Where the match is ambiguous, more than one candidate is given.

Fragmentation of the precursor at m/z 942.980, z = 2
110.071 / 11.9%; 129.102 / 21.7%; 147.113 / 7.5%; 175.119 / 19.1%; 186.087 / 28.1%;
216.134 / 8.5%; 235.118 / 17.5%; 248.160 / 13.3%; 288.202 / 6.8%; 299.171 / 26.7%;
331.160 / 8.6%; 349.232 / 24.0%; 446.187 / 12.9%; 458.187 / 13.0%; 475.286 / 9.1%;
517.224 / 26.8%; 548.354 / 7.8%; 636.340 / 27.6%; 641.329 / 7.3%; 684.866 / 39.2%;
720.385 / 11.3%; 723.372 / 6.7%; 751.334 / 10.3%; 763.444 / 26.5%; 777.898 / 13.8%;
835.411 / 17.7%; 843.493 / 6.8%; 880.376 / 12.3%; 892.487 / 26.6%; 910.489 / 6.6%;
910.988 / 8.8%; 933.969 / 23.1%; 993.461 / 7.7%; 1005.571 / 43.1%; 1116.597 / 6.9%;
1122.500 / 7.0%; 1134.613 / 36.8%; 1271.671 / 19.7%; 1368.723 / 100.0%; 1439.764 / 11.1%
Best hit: SKDDAPHELESQFILR (90%)
PTMs: none
Molecular formula: C82H129N23O28
Matched intensity: 76%
Backbone bonds with an ion: 12 of 15
From protein: Transcription initiation factor TFIID subunit 7 (TAF7, Q15545)
Location: 4-19
Measured neutral mass: 1883.945 Da
Residues the ladder does not order: S1-K2, S11-Q12, F13-I14
Peaks accounted for: imm. H = 110.071 | y1 = 175.119 | b2 = 216.134 | int PH = 235.118 | y2 = 288.202 | b3 = 331.160 | b4 = 446.187 | b5 = 517.224 | y4 = 548.354 | y10++ = 636.340 | y11++ = 684.866 | y12++ = 720.385 | b7 = 751.334 | y6 = 763.444 | y13++ = 777.898 | y14++ = 835.411 | b8 = 880.376 | y7 = 892.487 | p-H2O++ = 933.969 | b9 = 993.461 | y8 = 1005.571 | y9-H2O = 1116.597 | b10 = 1122.500 | y9 = 1134.613 | y10 = 1271.671 | y11 = 1368.723 | y12 = 1439.764

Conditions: This one is from Homo sapiens. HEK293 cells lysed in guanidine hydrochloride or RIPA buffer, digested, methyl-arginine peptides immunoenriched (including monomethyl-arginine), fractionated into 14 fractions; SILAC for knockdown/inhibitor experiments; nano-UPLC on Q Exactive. The sample: strain: HEK293; material: cells; extract: total proteome; method: SILAC labelling; fraction: 01. Digestion enzyme: trypsin. The technique used to fragment the peptides was HCD.